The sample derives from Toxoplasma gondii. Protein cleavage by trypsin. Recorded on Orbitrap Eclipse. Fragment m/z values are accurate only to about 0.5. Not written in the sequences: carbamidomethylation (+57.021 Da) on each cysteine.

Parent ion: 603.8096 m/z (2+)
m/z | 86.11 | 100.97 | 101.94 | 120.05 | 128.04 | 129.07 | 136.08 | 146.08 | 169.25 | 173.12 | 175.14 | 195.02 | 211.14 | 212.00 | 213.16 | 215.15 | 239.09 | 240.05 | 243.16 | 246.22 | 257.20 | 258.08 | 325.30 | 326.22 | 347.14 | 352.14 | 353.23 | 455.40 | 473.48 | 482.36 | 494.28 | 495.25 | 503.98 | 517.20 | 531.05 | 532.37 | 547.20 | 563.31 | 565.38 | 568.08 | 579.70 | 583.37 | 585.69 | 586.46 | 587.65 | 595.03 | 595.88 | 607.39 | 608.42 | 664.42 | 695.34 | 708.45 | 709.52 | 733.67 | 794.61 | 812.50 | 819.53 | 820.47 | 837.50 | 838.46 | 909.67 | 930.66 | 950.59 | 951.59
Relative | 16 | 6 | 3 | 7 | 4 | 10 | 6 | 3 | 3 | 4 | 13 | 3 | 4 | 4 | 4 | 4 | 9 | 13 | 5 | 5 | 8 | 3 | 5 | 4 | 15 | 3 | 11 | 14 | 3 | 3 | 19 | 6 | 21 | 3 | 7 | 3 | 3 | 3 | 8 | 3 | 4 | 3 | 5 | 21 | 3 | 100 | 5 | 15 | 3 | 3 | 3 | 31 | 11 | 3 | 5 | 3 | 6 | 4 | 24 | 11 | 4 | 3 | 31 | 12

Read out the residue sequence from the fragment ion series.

In neutral form, the 2+ precursor at m/z 603.8096 has a mass of 1205.605 Da.

Starting from water plus a proton (19.018), the y series reads from the C-terminus:
y1 175.14: +156.12 = R
y3 347.14: +172.00 = possibly A + T, or D + G (order not shown)
y4 494.28: +147.14 = F
y5 607.39: +113.11 = L/I
y6 708.45: +101.06 = T
y7 837.50: +129.05 = E
y8 950.59: +113.09 = L/I
Remainder from the last y ion to MH+: 256.02 = tentatively K/Q + K/Q

Partial sequence: (256.02 Da)LETLF(172.00 Da)R. Mass does not tell L from I, so L stands for either.

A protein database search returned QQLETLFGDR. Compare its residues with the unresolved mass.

QQ accounts for the 256.02 gap (calc. 256.117).
GD accounts for the 172.00 gap (calc. 172.048).
The whole peptide comes to 1205.604 Da, against 1205.605 measured.

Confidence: 0.99
Explained peaks: 86.11 (imm L/I); 120.05 (imm F); 175.14 (y1); 239.09 (b2-H2O); 240.05 (b2-NH3); 257.20 (b2); 347.14 (y3); 353.23 (b3-NH3); 482.36 (b4-NH3); 494.28 (y4); 495.25 (y4 iso1); 583.37 (b5-NH3); 595.03 (p-H2O 2+); 607.39 (y5); 608.42 (y5 iso1); 695.34 (b6-H2O); 708.45 (y6); 709.52 (y6 iso1); 819.53 (y7-H2O); 837.50 (y7); 838.46 (y7 iso1); 950.59 (y8); 951.59 (y8 iso1)